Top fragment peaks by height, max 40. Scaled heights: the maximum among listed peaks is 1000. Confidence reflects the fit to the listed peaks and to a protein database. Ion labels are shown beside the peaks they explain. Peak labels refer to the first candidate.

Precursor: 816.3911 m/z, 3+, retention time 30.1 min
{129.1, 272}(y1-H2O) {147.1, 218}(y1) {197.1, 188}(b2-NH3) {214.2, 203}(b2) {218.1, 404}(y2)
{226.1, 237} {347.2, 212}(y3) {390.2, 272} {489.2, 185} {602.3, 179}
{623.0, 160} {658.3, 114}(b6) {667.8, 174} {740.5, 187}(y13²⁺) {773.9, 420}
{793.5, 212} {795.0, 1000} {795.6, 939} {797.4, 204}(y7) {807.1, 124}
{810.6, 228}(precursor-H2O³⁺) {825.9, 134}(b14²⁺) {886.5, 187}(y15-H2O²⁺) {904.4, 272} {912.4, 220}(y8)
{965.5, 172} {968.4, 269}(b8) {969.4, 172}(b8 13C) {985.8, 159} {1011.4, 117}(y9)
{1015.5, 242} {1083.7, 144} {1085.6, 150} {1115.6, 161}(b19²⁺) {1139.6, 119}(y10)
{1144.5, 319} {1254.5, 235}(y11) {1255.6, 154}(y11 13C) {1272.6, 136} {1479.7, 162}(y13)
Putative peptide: GRPVTM(+15.99)YM(+15.99)PKDQVDSYSLEAK
Estimated confidence: very strong
Backbone bonds with an ion: 11 of 20
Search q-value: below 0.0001
Taxon: Mus musculus
Measured neutral mass: 2446.151 Da
Order not fixed by the main ion series: G1-R2, P3-M6, Y7-M8, P9-K10, S15-L18

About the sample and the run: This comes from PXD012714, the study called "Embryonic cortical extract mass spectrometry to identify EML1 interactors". The sample comes from Mus musculus. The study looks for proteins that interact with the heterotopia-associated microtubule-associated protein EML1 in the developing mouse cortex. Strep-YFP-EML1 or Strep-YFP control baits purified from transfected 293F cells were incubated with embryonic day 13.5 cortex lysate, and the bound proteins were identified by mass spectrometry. Sample conditions: strain: Swiss; material: embryonic cerebral cortex lysate; time: embryonic day 13.5; extract: Strep-Tactin pull-down, on-bead tryptic digest. Protease for the digest: trypsin. MS instrument: Orbitrap Fusion | fragmentation: HCD. Fragments were measured at unit resolution, so match them within 0.5 m/z.